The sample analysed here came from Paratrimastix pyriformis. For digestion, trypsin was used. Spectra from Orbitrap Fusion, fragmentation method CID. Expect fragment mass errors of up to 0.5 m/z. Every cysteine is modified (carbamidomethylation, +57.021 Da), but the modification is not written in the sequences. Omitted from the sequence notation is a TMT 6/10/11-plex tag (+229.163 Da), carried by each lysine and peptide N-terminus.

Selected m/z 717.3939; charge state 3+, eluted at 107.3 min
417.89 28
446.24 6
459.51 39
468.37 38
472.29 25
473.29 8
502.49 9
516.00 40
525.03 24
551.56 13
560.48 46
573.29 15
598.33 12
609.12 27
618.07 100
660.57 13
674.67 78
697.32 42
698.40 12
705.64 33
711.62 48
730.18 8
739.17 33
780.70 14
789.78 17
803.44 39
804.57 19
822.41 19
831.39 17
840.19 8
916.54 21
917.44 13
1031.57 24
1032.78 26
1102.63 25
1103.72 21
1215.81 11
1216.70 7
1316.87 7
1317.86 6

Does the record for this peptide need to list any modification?
No, none to report.

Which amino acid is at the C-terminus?
Residue: arginine (R).

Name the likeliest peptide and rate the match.
DGPVVHTLADIETTPLSR
Posterior probability: 99%

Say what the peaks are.
472.29 y4, 573.29 y5, 803.44 y7, 916.54 y8, 1031.57 y9, 1102.63 y10, 1215.81 y11, 1316.87 y12, 598.33 b4, 697.32 b5, 417.89 b6++, 468.37 b7++, 525.03 b8++, 560.48 b9++, 618.07 b10++, 674.67 b11++, 739.17 b12++, 789.78 b13++, 840.19 b14++, 730.18 b12-H2O++, 780.70 b13-H2O++, 516.00 y9++ or b8-H2O++, 711.62 parent-H2O+++, 473.29 y4 13C, 698.40 b5 13C, 804.57 y7 13C, 917.44 y8 13C, 1103.72 y10 13C, 1317.86 y12 13C